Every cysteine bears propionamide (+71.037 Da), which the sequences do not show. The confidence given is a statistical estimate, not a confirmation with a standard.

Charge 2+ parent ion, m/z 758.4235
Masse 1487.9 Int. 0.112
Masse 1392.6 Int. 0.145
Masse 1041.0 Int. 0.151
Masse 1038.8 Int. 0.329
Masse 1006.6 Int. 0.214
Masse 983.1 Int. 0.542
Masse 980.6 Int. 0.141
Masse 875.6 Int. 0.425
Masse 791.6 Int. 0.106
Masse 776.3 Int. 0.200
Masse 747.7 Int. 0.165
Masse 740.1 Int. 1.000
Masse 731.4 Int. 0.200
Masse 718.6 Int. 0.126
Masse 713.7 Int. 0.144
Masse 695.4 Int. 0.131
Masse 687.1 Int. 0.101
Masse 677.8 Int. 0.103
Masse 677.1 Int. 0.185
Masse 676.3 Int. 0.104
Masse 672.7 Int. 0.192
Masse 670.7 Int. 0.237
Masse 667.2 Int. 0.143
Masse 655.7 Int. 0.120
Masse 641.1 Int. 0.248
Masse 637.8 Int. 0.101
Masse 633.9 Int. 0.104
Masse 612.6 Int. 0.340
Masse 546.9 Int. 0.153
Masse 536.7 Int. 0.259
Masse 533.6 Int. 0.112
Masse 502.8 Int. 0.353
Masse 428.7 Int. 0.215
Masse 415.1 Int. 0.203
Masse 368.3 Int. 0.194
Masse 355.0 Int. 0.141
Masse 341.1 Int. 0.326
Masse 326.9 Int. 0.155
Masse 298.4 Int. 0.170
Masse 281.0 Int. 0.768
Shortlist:
1. AQAGEALVAATSVLSK, 60%
2. none of these, 40%
Neutral mass: 1514.832 Da
Annotation: [(641.1, "b7"), (687.1, "y7-H2O"), (740.1, "b8"), (776.3, "y8"), (875.6, "y9"), (983.1, "b11")]

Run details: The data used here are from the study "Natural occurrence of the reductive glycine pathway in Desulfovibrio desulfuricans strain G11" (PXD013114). The biological material was derived from Desulfovibrio falkowii. Cleavage enzyme: trypsin. The measurements used LTQ Orbitrap as the mass spectrometer and CID for fragmentation. Fragments were measured at unit resolution, so match them within 0.5 m/z.